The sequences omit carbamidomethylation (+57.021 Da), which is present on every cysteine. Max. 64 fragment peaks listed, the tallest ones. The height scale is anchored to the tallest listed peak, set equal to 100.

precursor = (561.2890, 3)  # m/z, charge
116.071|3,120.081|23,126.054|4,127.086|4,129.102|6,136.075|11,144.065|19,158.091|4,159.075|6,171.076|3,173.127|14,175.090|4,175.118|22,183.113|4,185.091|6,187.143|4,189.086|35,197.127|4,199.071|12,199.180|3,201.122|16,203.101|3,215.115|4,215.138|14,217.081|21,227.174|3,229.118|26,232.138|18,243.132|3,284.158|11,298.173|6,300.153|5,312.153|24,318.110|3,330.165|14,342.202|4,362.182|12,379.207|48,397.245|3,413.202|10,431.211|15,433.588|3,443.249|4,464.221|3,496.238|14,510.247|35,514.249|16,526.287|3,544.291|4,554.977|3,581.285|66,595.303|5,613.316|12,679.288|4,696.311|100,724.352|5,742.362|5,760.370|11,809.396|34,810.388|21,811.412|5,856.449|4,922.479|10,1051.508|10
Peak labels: [(175.118, "y1+"), (232.138, "y2+"), (379.207, "y3+"), (510.247, "y4+"), (581.285, "y5+"), (696.311, "y6+"), (809.396, "y7+"), (922.479, "y8+"), (217.081, "b2+"), (330.165, "b3+"), (431.211, "b4+"), (760.370, "b7+"), (158.091, "y1-NH3+"), (215.115, "y2-NH3+"), (362.182, "y3-NH3+"), (679.288, "y6-NH3+"), (199.071, "b2-H2O+"), (312.153, "b3-H2O+"), (413.202, "b4-H2O+"), (514.249, "b5-H2O+"), (613.316, "b6-H2O+"), (742.362, "b7-H2O+"), (189.086, "a2+"), (173.127, "TV-CO internal"), (183.113, "TV-H2O internal"), (185.091, "TT-H2O internal"), (187.143, "TL-CO internal"), (197.127, "TL-H2O internal"), (199.180, "IL-CO internal"), (201.122, "TV internal"), (203.101, "TT internal"), (215.138, "TL internal"), (227.174, "IL internal"), (229.118, "VE internal"), (243.132, "EI internal"), (300.153, "LDA internal"), (318.110, "DAM internal"), (342.202, "VEI internal"), (443.249, "TVEI internal"), (120.081, "immonium F")]
Proposed peptide: DTLTTVEILDAMFGR (99%)
Modifications: none; Molecular formula: C73H120N18O25S; Calculated monoisotopic mass: 1680.8393 Da; Error: +3.5 ppm; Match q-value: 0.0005; Observed mass: 1680.845 Da

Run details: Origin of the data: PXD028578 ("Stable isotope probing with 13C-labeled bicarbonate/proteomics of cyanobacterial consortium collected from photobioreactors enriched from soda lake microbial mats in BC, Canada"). The protease used was trypsin. Instrument: Q Exactive; fragmentation: HCD.